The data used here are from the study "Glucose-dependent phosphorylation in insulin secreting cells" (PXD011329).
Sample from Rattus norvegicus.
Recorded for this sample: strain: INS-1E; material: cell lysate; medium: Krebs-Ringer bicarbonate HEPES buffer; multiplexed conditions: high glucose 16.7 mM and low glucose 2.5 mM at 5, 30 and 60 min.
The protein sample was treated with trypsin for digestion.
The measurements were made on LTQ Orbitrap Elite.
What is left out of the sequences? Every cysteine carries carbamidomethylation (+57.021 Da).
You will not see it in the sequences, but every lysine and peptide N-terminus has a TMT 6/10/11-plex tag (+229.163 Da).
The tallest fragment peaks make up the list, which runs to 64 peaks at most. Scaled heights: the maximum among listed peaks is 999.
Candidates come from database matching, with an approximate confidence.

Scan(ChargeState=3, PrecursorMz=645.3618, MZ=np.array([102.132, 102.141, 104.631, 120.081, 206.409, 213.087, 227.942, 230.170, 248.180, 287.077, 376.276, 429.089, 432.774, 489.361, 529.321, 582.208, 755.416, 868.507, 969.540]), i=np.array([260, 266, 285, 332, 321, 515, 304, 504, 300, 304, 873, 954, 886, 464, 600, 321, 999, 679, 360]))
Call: LDAPELPDFSMLK
Match probability: 99%
Other possibilities: n/a
PTMs: only the fixed ones
Precursor error: -0.0 ppm
Explained intensity: 56%
Bond coverage: 6 of 12
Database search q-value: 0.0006
Protein: Vacuolar protein sorting-associated protein 33B (Vps33b, Q63616)
Position in protein: 7-19
Species: Rattus norvegicus
Neutral mass: 1933.064 Da
Order taken from the database: L1-A3, P4-E5, D8-M11
Annotation: {"imm(F)": 120.081, "int PD": 213.087, "cleaved tag": 230.170, "y1+": 376.276, "y2+": 489.361, "b3+": 529.321, "b5+": 755.416, "b6+": 868.507, "y6+": 969.540}